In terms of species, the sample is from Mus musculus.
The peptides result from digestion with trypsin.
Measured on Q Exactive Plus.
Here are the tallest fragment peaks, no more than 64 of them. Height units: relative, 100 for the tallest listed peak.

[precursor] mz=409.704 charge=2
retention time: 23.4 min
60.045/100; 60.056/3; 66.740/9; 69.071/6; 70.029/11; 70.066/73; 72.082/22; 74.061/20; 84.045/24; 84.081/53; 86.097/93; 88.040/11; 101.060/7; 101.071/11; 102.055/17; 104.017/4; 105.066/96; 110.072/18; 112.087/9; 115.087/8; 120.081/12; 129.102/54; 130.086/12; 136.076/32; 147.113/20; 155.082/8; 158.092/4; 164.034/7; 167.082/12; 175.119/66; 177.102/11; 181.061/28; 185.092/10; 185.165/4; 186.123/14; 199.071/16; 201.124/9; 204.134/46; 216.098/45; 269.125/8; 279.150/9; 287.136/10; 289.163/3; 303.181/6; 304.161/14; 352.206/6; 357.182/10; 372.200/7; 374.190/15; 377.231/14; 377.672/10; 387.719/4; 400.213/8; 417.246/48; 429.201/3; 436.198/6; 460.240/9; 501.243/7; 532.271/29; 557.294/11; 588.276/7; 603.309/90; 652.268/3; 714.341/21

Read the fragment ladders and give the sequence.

A neutral mass of 817.393 Da follows from the precursor at m/z 409.704 with charge 2+.

y ions read from the C-terminal end; the starting point is water plus a proton (19.018):
y1 175.119: +156.101 = R
y2 304.161: +129.042 = E
y3 417.246: +113.085 = L/I
y4 532.271: +115.025 = D
y5 603.309: +71.038 = A
Delta mass, final y ion to intact peptide (MH+): 215.09 = maybe N + T, or Q + S; order not shown

Take a proton (1.007) as the start and read the b series from the N-terminus:
b2 216.098: +215.091 = maybe N + T, or Q + S; order not shown
b3 287.136: +71.038 = A

That gives [215.091]ADLER; these steps do not settle the rest. Mass does not tell L from I, so L stands for either.

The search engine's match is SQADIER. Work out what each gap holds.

215.091: SQ, 215.091 by calculation
Calculated mass 817.393 Da; observed 817.393 Da.

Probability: 0.99
Labelled peaks:
  60.045 a1+
  84.045 imm E-H2O
  86.097 imm L/I
  88.040 imm D
  101.071 imm Q
  102.055 imm E
  112.087 imm R-NH3
  158.092 y1-NH3+
  175.119 y1+
  199.071 b2-NH3+
  216.098 b2+
  269.125 b3-H2O+
  287.136 b3+
  304.161 y2+
  357.182 y6-H2O++
  417.246 y3+
  429.201 int. ADIE
  532.271 y4+
  603.309 y5+
  714.341 y6-NH3+